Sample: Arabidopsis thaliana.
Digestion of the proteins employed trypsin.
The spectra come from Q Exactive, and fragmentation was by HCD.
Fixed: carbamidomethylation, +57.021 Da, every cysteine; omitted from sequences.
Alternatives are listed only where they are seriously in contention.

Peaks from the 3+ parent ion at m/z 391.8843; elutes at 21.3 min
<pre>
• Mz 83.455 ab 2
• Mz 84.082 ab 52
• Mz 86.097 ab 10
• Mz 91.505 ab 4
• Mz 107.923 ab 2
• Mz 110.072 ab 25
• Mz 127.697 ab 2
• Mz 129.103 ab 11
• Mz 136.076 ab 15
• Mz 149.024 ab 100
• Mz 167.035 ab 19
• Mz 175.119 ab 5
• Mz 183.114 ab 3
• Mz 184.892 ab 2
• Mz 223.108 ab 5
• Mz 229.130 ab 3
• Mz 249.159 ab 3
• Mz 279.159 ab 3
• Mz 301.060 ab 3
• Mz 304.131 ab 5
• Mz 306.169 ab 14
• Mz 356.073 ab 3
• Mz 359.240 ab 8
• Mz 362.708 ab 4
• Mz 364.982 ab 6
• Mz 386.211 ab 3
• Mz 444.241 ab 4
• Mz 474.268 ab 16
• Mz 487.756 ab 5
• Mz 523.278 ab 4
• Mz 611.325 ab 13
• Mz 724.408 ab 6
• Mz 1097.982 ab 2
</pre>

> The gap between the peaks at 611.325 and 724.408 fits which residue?
Between the peaks lies a gap of 113.083, matching leucine or isoleucine (L/I), for which the residue mass is 113.084.

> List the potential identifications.
KASYLHDLAR, 99%

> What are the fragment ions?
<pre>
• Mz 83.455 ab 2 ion ?
• Mz 84.082 ab 52 ion imm(K-NH3)
• Mz 86.097 ab 10 ion imm(L/I)
• Mz 91.505 ab 4 ion ?
• Mz 107.923 ab 2 ion ?
• Mz 110.072 ab 25 ion imm(H)
• Mz 127.697 ab 2 ion ?
• Mz 129.103 ab 11 ion ?
• Mz 136.076 ab 15 ion imm(Y)
• Mz 149.024 ab 100 ion ?
• Mz 167.035 ab 19 ion ?
• Mz 175.119 ab 5 ion y1
• Mz 183.114 ab 3 ion b2-NH3
• Mz 184.892 ab 2 ion ?
• Mz 223.108 ab 5 ion ?
• Mz 229.130 ab 3 ion y2-NH3
• Mz 249.159 ab 3 ion ?
• Mz 279.159 ab 3 ion ?
• Mz 301.060 ab 3 ion ?
• Mz 304.131 ab 5 ion ?
• Mz 306.169 ab 14 ion y5²⁺
• Mz 356.073 ab 3 ion ?
• Mz 359.240 ab 8 ion y3
• Mz 362.708 ab 4 ion y6²⁺
• Mz 364.982 ab 6 ion ?
• Mz 386.211 ab 3 ion precursor-NH3³⁺
• Mz 444.241 ab 4 ion y7²⁺
• Mz 474.268 ab 16 ion y4
• Mz 487.756 ab 5 ion y8²⁺
• Mz 523.278 ab 4 ion y9²⁺
• Mz 611.325 ab 13 ion y5
• Mz 724.408 ab 6 ion y6
• Mz 1097.982 ab 2 ion ?
</pre>

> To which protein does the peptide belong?
F18O14.25 (Q9LN45), residues 228 to 237 (other genes whose proteins hold it: 6).